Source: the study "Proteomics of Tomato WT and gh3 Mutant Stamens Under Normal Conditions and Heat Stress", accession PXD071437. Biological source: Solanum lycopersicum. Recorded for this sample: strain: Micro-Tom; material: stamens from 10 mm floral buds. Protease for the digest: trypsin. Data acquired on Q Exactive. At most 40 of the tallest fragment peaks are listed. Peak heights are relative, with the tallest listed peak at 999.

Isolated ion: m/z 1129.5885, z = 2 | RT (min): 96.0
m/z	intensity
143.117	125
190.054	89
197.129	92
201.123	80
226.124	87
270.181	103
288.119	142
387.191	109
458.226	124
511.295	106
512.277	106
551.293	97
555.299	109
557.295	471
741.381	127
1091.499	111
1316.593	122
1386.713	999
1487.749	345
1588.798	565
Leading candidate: GIVTDAITTPVVNTSAYFFNK
Certainty: highly likely, 90%
Mods: none; Chemical formula: C104H160N24O32; Calculated monoisotopic mass: 2257.1630 Da; Mass error: -0.3 ppm; Share of listed intensity explained: 76%; Backbone bonds with an ion: 7 of 20; Protein's organism: Solanum lycopersicum; Order not fixed by the main ion series: G1-V3, T4-A6, P10-V12, N13-Y17, F18-K21
Marked peaks:
143.117 → a2
197.129 → int. PV
201.123 → int. VT
270.181 → b3
288.119 → int. TDA
555.299 → y4
557.295 → b6
1091.499 → y9
1386.713 → y12
1487.749 → y13
1588.798 → y14